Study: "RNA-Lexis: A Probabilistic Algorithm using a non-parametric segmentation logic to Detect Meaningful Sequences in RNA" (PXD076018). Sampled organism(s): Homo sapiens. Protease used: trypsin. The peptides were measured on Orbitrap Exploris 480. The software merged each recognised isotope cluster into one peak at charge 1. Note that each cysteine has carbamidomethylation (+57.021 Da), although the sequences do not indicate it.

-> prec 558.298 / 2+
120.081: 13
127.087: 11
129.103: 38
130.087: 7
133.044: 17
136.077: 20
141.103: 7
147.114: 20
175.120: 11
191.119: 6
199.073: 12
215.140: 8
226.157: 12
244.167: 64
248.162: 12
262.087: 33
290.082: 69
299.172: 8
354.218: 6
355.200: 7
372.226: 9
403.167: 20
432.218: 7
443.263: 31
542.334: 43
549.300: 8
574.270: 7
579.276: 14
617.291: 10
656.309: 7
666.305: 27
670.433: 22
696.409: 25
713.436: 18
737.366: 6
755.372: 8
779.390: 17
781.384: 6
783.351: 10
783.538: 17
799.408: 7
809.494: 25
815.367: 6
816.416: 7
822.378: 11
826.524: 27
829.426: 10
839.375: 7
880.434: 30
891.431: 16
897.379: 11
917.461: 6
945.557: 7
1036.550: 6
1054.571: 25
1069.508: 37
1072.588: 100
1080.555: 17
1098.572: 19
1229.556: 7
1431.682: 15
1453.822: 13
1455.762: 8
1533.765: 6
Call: CEIK[Carbamyl]VAQPK
Estimated confidence: high
Not ruled out: none
Modifications: carbamylation on K4; Backbone bonds with an ion: 7 of 8; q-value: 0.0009; Order taken from the database: C1-E2
Peaks accounted for: {"b2": 290.082, "y2": 244.167, "y5": 542.334, "y1-H2O": 129.103, "a2": 262.087, "y4": 443.263, "y7": 826.524, "y7-NH3": 809.494, "y6-NH3": 696.409, "b3": 403.167, "y1": 147.114, "y6": 713.436, "a1": 133.044, "y2-H2O": 226.157, "y3": 372.226, "VAQ internal": 299.172, "precursor-H2O++": 549.300, "b5-NH3": 656.309, "y3-NH3": 355.200, "y1-NH3": 130.087, "b4": 574.270, "y3-H2O": 354.218}